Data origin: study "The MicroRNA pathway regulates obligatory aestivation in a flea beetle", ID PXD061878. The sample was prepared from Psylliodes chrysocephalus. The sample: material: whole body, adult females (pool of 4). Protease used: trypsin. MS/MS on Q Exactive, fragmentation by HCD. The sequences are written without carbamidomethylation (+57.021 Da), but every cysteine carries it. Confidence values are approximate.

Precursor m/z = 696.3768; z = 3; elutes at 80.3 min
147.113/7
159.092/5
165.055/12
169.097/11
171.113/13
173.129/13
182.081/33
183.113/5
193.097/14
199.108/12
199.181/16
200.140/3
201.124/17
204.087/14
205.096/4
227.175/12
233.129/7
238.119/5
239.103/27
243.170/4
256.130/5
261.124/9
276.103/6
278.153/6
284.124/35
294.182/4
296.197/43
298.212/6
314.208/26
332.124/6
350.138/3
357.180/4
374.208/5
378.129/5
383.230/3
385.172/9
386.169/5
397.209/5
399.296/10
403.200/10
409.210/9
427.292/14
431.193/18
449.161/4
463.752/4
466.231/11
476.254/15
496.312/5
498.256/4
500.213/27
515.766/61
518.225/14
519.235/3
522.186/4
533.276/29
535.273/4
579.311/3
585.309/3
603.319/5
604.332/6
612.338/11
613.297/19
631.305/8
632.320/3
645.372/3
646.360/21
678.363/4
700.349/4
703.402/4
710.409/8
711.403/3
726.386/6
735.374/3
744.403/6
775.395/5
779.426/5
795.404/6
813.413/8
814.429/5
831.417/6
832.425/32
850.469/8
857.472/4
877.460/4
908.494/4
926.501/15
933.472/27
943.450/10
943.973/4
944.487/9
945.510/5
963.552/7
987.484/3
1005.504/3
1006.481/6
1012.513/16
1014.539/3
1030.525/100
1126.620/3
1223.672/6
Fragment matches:
y1	147.113
int(PA)	169.097
int(LG)	171.113
a2	173.129
b2-H2O	183.113
int(PT)	199.108
int(LL-CO)	199.181
b2	201.124
int(LL)	227.175
int(PTG-H2O)	238.119
int(PTG)	256.130
y2-NH3	261.124
y2	278.153
int(PAD)	284.124
b3-H2O	296.197
b3	314.208
int(DFS-H2O)	332.124
int(DFS)	350.138
int(GELG)	357.180
int(PTGE)	385.172
int(LPAD)	397.209
a4	399.296
b4	427.292
int(PADF)	431.193
y4	476.254
int(PTGEL)	498.256
y10++	515.766
int(PADFS)	518.225
y5	533.276
int(PADFSI)	631.305
y6	646.360
b7	710.409
y8	832.425
b8	857.472
b9-H2O	926.501
y9	933.472
y10-H2O	1012.513
y10	1030.525
Plausible peptides:
- ISLLPADFSIPTGELGPTMK (0.99)
Calculated monoisotopic mass: 2086.1020 Da
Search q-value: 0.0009